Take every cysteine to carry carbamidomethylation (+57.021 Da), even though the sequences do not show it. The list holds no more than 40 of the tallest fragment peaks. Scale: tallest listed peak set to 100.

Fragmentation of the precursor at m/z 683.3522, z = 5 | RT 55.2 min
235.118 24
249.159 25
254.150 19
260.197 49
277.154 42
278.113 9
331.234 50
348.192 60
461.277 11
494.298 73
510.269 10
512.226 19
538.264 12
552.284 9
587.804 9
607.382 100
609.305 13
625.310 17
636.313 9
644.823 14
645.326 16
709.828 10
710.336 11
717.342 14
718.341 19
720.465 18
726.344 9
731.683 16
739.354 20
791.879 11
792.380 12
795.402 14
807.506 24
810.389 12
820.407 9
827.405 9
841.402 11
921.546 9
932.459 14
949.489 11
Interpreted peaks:
607.382 y5
494.298 y4
348.192 int IYA
331.234 y3
260.197 y2
277.154 int IY
249.159 int IY-CO
807.506 y7
235.118 int PH
739.354 int PHYNLN
512.226 int PHYN
254.150 b3-H2O
720.465 y6
625.310 int PHYNL
645.326 b12++
795.402 b8
932.459 b9
792.380 b14++
538.264 b5
461.277 y8++
710.336 b13-NH3++
510.269 a5
921.546 y8
278.113 int YN
Shortlist:
  LSAEHGSLHK[+14.0157]NTM[+15.9949]FVPHYNLNANSIIYALK (prob. 0.35)

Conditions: Proteins were proteolysed with trypsin. The data were collected using HCD fragmentation.